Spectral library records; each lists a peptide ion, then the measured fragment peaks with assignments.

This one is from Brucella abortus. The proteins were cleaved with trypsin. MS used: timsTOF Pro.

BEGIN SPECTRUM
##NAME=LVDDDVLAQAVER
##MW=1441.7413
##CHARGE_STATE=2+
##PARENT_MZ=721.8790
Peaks
558.24	100.0 b5+
673.37	93.3 y6+
786.45	59.5 y7+
602.33	53.1 y5+
1017.46	34.4
1230.60	27.9 y11+
787.47	21.4
445.15	20.4 internal VDDD
672.32	19.3
474.26	16.0 y4+
657.31	16.0 b6+
616.28	13.9
532.25	13.7
885.52	13.7 y8+
533.21	13.4
612.29	13.4
658.27	13.4
330.26	13.0
528.96	13.0
364.14	12.4
552.79	12.2
560.24	12.2
492.54	12.0
681.81	12.0
693.77	11.6
789.44	11.5
887.53	11.5
1000.54	11.5 y9+
671.32	11.3
723.81	11.3
547.30	11.1
640.78	10.9
470.21	10.7
682.32	10.7
256.09	10.3
412.25	10.3 internal VLAQ
654.32	10.3
443.21	10.1 b4+
444.21	10.1
258.15	9.7
542.28	9.7
493.28	9.5
410.24	9.4
415.22	9.4 a4+
611.27	9.4
712.88	9.4 precursor-H2O++
403.23	9.2 y3+
517.75	9.2
654.24	9.2
878.43	9.2
285.15	9.0
368.15	8.8
546.25	8.8
682.35	8.8
664.83	8.6
347.27	8.4
380.11	8.4
657.34	8.4
686.33	8.4
841.34	8.4
1115.56	8.2 y10+
357.18	7.8
450.19	7.8
498.25	7.8
END SPECTRUM
Estimated confidence: secure, 99%